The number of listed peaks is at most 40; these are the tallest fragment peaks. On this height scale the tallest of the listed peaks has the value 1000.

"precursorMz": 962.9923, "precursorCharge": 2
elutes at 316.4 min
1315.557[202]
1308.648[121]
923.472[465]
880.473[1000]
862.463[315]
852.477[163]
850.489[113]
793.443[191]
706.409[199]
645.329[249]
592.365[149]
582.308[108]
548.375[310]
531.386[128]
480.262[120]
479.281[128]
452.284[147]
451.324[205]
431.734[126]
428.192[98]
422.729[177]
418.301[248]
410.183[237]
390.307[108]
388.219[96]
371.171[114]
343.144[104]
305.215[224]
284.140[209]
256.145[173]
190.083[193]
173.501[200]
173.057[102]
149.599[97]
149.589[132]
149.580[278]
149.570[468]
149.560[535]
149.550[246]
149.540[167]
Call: (+304.21)-SSLNSSPWSGLMALGN
Estimated confidence: 90%
Alternatives: none close
Precursor error: +0.8 ppm
Intensity explained: 33%
Bond coverage: 6 of 15
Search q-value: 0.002
Protein: Dolichyl-diphosphooligosaccharide--protein glycosyltransferase subunit STT3B (Stt3b, Q3TDQ1)
Species: Mus musculus
Termini: one end was not made by the enzyme
Order taken from the database: S1-S2, P7-L14, G15-N16
Fragment ions:
y2-NH3: 173.06
y2: 190.08
cleaved tag: 305.22
SPW internal: 371.17
PWSG internal: 428.19
b2: 479.28
b3: 592.37
b4: 706.41
b5: 793.44
a6: 852.48
b6-H2O: 862.46
b6: 880.47

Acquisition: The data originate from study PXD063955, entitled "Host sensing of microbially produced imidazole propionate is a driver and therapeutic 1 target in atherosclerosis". Sample: Mus musculus. Proteins were proteolysed with trypsin. Acquisition: HCD on Orbitrap Fusion.